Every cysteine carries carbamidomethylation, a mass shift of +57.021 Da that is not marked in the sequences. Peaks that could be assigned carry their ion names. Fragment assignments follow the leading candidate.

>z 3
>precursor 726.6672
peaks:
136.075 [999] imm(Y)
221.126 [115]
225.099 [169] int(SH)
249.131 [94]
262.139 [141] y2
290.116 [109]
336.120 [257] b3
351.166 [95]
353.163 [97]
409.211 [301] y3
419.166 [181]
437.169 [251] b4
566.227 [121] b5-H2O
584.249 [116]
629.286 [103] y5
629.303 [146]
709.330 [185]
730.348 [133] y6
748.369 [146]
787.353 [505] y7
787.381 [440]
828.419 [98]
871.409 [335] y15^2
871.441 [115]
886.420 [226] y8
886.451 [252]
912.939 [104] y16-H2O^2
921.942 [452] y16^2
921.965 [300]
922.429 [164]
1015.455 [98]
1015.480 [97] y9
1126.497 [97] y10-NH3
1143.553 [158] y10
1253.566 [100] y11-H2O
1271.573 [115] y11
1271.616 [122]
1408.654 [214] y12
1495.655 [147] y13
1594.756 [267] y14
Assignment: DGYTFVSHQQEVGTGYFDK - confident
Modifications: none
Calculated mass: 2176.9702 Da
Error: +4.4 ppm
Matched intensity: 65%
Cleavages seen: 14 of 18
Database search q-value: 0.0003
Organism: Escherichia coli
Residues the ladder does not order: D1-Y3, G15-Y16, D18-K19

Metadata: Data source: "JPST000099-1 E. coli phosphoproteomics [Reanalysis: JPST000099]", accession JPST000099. The material is from Escherichia coli. For digestion, trypsin was used. Data acquired on TripleTOF 5600.